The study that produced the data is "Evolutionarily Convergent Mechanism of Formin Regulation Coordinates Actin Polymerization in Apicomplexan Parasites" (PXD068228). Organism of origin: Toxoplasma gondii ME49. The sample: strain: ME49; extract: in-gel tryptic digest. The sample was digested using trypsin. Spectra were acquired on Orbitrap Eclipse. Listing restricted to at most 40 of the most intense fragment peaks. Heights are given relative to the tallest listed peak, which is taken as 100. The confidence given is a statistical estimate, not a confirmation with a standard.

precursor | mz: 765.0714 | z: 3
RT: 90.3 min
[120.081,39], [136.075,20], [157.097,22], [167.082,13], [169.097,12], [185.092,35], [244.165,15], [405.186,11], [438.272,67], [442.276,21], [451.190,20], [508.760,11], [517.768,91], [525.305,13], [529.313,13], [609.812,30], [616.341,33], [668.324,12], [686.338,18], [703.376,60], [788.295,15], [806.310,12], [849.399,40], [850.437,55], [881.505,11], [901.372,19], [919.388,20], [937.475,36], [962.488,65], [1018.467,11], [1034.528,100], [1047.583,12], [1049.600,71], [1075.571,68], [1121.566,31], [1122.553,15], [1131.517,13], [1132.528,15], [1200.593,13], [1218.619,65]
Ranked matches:
  QM(+15.99)DAADGTLVLLPATTLQPPPK, probability 90%
Modifications: oxidation on M2
Monoisotopic mass: 2292.2035 Da
Backbone bonds with an ion: 8 of 21
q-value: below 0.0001
Fragment matches: 244.17 [y_2]; 438.27 [y_4]; 525.31 [y_10^2+]; 788.30 [b_8-H2O]; 806.31 [b_8]; 881.51 [y_8]; 901.37 [b_9-H2O]; 919.39 [b_9]; 1018.47 [b_10]; 1049.60 [y_10]; 1131.52 [b_11]; 1132.53 [b_11 isotope]
Probable second peptide in the scan: VDDDKLYLLPSPSFSSSPLGR [z=3] - 442.28 [y_4]; 529.31 [y_5]; 616.34 [y_6]; 686.34 [b_6]; 703.38 [y_7]; 849.40 [b_7]; 937.48 [y_9]; 962.49 [b_8]; 1034.53 [y_10]; 1075.57 [b_9]; 1121.57 [y_11]; 1218.62 [y_12]